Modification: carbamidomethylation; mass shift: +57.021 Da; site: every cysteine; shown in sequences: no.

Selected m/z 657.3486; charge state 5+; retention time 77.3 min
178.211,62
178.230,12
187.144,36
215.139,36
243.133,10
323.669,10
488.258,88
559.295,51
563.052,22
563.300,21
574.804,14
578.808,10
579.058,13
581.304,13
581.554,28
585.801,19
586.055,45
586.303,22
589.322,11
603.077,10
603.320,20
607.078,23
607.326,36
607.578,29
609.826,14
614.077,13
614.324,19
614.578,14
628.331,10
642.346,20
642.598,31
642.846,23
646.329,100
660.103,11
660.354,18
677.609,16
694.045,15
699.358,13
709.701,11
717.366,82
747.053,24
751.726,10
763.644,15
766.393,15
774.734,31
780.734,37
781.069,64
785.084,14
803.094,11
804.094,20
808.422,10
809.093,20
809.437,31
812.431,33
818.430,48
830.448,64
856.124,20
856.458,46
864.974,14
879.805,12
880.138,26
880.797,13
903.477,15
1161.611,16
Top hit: TIVHESERLEALK[+114.0429]HALHCTILASAGQQR (90%)
Calculated monoisotopic mass: 3281.7051 Da | Precursor mass error: +0.5 ppm | Intensity explained: 48%
Fragment annotation: a2 187.144, b2 215.139, int. LE 243.133, y6^2 323.669, y4 488.258, y5 559.295, y6 646.329, y7-H2O 699.358, y7 717.366, b18^3 747.053, b19^3 780.734, b19^3+i 781.069, y8-H2O 812.431, b20^3 818.430, y8 830.448, b21^3 856.124, b21^3+i 856.458, b22^3 879.805, b22^3+i 880.138

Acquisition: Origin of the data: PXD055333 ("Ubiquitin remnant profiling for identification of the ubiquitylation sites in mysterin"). This sample is of Homo sapiens origin. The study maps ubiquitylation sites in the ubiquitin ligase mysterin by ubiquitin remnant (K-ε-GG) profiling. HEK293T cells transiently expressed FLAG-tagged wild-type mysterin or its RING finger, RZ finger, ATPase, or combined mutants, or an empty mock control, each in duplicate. Sample details: strain: HEK293T; material: cells; genotype: mysterin wild type overexpression; extract: K-ε-GG ubiquitin remnant peptide enrichment. The digesting enzyme was trypsin. Note that the data were acquired on Orbitrap Fusion Lumos with HCD fragmentation.